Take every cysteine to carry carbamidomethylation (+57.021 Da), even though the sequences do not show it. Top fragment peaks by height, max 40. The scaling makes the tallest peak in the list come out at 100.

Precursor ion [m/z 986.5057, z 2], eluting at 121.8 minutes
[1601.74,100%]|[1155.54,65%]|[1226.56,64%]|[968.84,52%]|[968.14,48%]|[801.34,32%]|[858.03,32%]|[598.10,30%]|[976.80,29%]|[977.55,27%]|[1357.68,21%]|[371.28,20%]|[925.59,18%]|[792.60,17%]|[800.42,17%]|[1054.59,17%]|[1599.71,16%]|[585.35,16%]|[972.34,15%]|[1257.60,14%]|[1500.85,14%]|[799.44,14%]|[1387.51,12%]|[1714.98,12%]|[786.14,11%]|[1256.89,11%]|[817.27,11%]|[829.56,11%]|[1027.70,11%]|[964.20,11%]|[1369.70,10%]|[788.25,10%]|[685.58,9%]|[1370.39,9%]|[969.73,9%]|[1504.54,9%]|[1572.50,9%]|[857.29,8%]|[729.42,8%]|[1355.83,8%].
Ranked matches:
1. QELPFMATENIIMAMVK[+6.0201]: 99%
Modified residues: a heavy SILAC label on K17
Precursor mass error: -0.3 ppm
Explained intensity: 68%
Cleavages seen: 9 of 16
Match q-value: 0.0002
Stretches of unproven order: Q1-E2, N10-I12, M13-K17
Matched peaks:
mz,ion
1601.74,y14
1155.54,y10
1226.56,y11
801.34,y14(2+)
858.03,y15(2+)
598.10,b5-17
977.55,parent-18(2+)
1357.68,y12
371.28,b3
925.59,y8
792.60,y14-18(2+)
800.42,b7-17
1054.59,y9
585.35,y5
1257.60,b11-17
1500.85,b13-18
799.44,b7-18
1387.51,b12
1714.98,y15
817.27,b7
1369.70,b12-18
1504.54,y13
729.42,b6-17

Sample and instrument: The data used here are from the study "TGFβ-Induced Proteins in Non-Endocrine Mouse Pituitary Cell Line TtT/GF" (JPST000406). Taxon: Mus musculus. Recorded for this sample: strain: TtT/GF; material: cultured cells; silac mix: vehicle (light) and TGFβ (heavy); fraction: fraction 4. Protease: trypsin. The mass spectrometer was LTQ Orbitrap. Fragments were measured at unit resolution, so match them within 0.5 m/z.